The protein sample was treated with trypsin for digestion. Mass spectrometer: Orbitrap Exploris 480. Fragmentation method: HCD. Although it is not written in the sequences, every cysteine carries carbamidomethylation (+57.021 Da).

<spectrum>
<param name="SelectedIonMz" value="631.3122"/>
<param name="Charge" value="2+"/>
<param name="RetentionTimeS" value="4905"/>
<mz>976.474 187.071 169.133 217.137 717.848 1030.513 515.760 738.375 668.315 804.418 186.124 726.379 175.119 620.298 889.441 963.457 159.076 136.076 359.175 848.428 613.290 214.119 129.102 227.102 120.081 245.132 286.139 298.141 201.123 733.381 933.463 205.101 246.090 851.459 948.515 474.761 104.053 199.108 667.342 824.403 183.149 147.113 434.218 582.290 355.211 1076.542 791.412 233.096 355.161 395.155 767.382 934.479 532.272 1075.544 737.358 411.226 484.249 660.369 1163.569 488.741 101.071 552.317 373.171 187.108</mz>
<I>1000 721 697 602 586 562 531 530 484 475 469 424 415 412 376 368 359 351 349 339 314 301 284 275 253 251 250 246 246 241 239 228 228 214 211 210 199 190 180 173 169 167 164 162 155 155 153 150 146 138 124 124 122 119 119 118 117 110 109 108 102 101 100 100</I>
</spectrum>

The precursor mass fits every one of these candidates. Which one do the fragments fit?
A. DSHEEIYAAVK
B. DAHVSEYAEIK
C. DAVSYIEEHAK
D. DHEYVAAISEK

C, peptide DAVSYIEEHAK. In terms of matched b and y ions, the counts are 1 for A, 3 for B, 12 for C and 1 for D.

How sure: high
Assigned peaks:
147.113: y1
355.211: y3
484.249: y4
613.290: y5
726.379: y6
889.441: y7
976.474: y8
488.741: y8^2
1075.544: y9
187.071: b2
286.139: b3
373.171: b4
129.102: y1-H2O
201.123: y2-NH3
355.161: b4-H2O
159.076: a2
136.076: Y immonium
1076.542: y9 13C